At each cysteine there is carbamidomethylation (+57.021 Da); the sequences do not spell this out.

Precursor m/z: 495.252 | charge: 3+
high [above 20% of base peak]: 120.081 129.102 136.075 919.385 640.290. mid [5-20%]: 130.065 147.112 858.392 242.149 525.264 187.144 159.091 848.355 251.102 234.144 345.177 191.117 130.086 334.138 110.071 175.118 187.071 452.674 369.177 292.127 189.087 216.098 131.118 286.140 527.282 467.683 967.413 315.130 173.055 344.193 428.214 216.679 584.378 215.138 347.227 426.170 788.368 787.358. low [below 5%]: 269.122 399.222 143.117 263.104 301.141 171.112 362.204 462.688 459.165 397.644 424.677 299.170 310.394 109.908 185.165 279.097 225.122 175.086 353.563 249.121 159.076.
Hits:
1. LQGEVVAFDYQSK (0.99)
PTMs: none
Molecular formula: C67H102N16O22
Backbone bonds with an ion: 11 of 12
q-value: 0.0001
Residues the ladder does not order: L1-Q2
Peak annotations:
120.081 imm. F
129.102 y1-H2O+
136.075 imm. Y
640.290 y5+
147.112 y1+
858.392 y7+
242.149 b2+
525.264 y4+
251.102 int. DY-CO
234.144 y2+
345.177 y3-NH3+
130.086 y1-NH3+
334.138 int. AFD
187.071 int. GE
292.127 int. YQ
216.098 int. QS
286.140 int. GEV
527.282 b5+
315.130 int. QGE
344.193 y3-H2O+
428.214 b4+
788.368 y6+ M+1
787.358 y6+
399.222 int. EVVA
143.117 int. VA-CO
263.104 int. FD
171.112 int. VA
362.204 y3+
299.170 b3+
279.097 int. DY
225.122 b2-NH3+
159.076 int. GE-CO

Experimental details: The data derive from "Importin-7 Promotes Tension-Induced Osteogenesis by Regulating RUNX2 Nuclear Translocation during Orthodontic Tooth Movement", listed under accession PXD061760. Origin (species): Rattus norvegicus. Sample conditions: material: bone marrow mesenchymal stem cells (lysate); pull-down: IgG control; extract: immunoprecipitate. For digestion, trypsin was used. The instrument used was Q Exactive. These are deconvoluted peaks, so an ion of higher charge, the precursor included, can appear at its 1+ m/z.